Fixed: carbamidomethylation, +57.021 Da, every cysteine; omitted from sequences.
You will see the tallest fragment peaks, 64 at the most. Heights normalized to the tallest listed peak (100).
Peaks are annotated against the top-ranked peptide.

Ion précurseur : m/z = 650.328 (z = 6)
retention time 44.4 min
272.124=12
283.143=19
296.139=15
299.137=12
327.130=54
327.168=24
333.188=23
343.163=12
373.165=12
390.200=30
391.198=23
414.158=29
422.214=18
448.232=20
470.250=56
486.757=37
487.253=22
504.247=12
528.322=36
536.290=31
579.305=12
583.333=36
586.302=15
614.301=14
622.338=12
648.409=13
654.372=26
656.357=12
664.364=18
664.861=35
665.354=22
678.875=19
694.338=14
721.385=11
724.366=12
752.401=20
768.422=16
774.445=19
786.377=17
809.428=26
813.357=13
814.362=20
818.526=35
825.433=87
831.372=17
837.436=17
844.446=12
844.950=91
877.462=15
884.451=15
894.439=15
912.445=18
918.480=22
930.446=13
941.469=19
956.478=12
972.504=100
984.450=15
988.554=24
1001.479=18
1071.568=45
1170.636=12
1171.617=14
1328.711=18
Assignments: y3 +SAR = 333.188 | y4 +H = 470.250 | y5 +I = 583.333 | y6 +A = 654.372 | y7 +N = 768.422 | y8 +G = 825.433 | y9 +F = 972.504 | y9^2 = 486.757 | y10 +V = 1071.568 | y10^2 = 536.290 | y11 +V = 1170.636 | y13 +GT = 1328.711 | y13^2 = 664.861 | y17^2 = 877.462 | b8 = 831.372 | b9 +V = 930.446 | b10 +A = 1001.479 | y13-17^2 = 656.357 | b3-18 = 299.137 | b8-18 = 813.357 | b10-17 = 984.450 | int(DVG) = 272.124 | int(HSA) = 296.139 | int(PND) = 327.130 | int(PTQ) = 327.168 | int(PTQMGV) = 614.301 | b8-18 isotope = 814.362
Best candidate: NTTPTQMGVAVAQAALQESGVSPNDVGTVVFGNAIHSAR selected as M+2
Probability: 0.50
Competing matches: NTTPTQMGVAVAQ(deam)AALQESGVSPNDVGTVVFGNAIHSAR selected as M+1 (prob. 0.15); NTTPTQMGVAVAQAALQ(deam)ESGVSPNDVGTVVFGNAIHSAR selected as M+1 (prob. 0.15); NTTPTQMGVAVAQAALQESGVSPN(deam)DVGTVVFGNAIHSAR selected as M+1 (prob. 0.05)
Deamidation and a 13C precursor both add about 1 Da.
Precursor neutral mass: 3895.924 Da (M+2 peak)

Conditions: Species sampled: Trichuris suis. The digest was prepared with trypsin. Tandem mass spectra were obtained on Q Exactive.